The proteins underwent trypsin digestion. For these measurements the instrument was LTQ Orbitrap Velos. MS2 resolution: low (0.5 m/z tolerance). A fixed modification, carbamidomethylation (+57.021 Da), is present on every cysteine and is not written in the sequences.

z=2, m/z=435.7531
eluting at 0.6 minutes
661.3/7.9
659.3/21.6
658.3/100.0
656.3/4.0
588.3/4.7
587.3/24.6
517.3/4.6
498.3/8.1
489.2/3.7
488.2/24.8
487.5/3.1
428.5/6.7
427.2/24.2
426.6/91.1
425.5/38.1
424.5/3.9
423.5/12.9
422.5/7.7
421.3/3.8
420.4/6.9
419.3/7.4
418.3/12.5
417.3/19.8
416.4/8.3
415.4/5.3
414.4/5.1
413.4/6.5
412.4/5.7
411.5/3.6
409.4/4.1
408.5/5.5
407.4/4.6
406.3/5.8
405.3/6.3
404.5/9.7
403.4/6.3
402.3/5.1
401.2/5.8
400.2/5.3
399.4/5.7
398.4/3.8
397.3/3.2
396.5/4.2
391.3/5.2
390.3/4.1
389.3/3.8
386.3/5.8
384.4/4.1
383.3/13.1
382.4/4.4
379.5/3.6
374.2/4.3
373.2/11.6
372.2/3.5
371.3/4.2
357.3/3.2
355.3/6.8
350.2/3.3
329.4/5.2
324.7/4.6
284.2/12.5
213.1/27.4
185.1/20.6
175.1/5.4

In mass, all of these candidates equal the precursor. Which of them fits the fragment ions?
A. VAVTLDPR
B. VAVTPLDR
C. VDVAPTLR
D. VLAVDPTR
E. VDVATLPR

D fits best. The counts of b and y ions that match are 4 for A, 5 for B, 4 for C, 11 for D and 3 for E.

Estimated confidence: 99%
Annotation:
y1 175.1
a2 185.1
b2 213.1
b3 284.2
y3 373.2
b4 383.3
b4 13C 384.4
prec-H2O++ 426.6
y4 488.2
y4 13C 489.2
b5 498.3
y5 587.3
y5 13C 588.3
y6 658.3
y6 13C 659.3